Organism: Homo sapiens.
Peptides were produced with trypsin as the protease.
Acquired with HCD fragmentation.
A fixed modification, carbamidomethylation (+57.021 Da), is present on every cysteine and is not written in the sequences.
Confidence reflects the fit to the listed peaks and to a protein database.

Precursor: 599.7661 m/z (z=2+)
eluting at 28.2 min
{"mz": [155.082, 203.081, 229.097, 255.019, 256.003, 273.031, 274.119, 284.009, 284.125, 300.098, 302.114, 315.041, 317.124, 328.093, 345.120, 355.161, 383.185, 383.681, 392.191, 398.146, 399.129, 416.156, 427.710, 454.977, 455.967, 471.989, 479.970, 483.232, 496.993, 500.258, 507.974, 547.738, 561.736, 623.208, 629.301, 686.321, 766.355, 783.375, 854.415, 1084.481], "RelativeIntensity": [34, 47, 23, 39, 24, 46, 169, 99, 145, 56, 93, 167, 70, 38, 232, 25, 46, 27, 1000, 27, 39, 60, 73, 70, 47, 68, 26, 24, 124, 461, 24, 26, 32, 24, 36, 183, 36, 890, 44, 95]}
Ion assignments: 500.258 y4, 629.301 y5 +E, 686.321 y6 +G, 783.375 y7 +P, 392.191 y7 2+, 854.415 y8 +A, 427.710 y8 2+, 345.120 b2 +(+43.01)-N(+0.98)W, 416.156 b3 +A, 483.232 y4-NH3, 766.355 y7-NH3, 383.185 y7-H2O 2+, 383.681 y7-NH3 2+, 328.093 b2-NH3, 398.146 b3-H2O, 399.129 b3-NH3, 317.124 a2, 155.082 internal-PG, 284.125 internal-PGE, 355.161 internal-APGE
Putative peptide: (+43.01)-N(+0.98)WAPGEPNNR 0.99
Chemical formula: C50H71N17O18
Calculated monoisotopic mass: 1197.5163 Da
Precursor mass error: +1.1 ppm
Intensity explained: 73%
Source protein: E-selectin (SELE, P16581)
Residues: 96-105
Measured neutral mass: 1197.518 Da
Order not fixed by the main ion series: N1-W2, P7-R10